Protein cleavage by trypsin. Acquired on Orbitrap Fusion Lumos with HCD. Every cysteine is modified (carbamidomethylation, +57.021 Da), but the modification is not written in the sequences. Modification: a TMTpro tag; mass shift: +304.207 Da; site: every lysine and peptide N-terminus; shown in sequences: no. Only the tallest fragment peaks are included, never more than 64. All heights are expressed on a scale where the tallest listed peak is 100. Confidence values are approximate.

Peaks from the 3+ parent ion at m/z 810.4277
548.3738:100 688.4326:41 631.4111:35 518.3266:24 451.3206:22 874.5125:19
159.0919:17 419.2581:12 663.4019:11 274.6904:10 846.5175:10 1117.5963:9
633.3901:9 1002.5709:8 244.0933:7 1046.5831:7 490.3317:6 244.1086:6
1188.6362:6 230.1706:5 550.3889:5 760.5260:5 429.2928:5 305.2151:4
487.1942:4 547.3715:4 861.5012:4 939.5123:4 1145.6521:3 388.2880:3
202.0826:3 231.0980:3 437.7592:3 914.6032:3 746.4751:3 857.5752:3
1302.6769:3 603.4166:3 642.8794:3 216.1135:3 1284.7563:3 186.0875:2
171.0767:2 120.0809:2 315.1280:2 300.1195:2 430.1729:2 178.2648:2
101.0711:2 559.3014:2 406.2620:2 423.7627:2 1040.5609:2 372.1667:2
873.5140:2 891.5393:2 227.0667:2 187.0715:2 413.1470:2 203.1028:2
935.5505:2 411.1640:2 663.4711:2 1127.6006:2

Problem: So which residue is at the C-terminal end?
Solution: That is lysine (K).

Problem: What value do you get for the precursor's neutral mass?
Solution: M = (m/z − 1.00728) × 3 = 2428.261 Da.

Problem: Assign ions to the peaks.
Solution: 548.3738 -> y2+ | 688.4326 -> b4+ | 631.4111 -> b3+ | 518.3266 -> b2+ | 451.3206 -> y1+ | 874.5125 -> b5+ | 159.0919 -> immonium W | 419.2581 -> b1+ | 663.4019 -> y3+ | 274.6904 -> y2++ | 846.5175 -> a5+ | 1117.5963 -> b7+ | 1002.5709 -> b6+ | 244.0933 -> int QD | 490.3317 -> a2+ | 244.1086 -> int GW | 1188.6362 -> b8+ | 305.2151 -> tag ion | 487.1942 -> int GWQD | 939.5123 -> y5+ | 202.0826 -> int NS | 231.0980 -> int TE | 1302.6769 -> b9+ | 603.4166 -> a3+ | 216.1135 -> int GW-CO | 186.0875 -> int AN | 120.0809 -> immonium F | 315.1280 -> int QDA | 430.1729 -> int WQD | 101.0711 -> immonium Q | 1040.5609 -> y6+ | 372.1667 -> int GWQ | 187.0715 -> int DA | 203.1028 -> int TE-CO | 1127.6006 -> y7+

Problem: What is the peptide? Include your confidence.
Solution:
1. NVLGWQDANSTEFDPK | 0.99

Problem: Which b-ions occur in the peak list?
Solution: b1, b2, b3, b4, b5, b6, b7, b8 and b9.

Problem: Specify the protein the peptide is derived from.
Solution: CTP synthase 1 (Ctps1, P70698), residues 412 to 427.

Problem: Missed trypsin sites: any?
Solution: No missed sites.

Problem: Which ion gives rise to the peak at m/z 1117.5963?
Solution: The signal at m/z 1117.5963 is annotated b7+: the first 7 residues (NVLGWQD), charge 1+.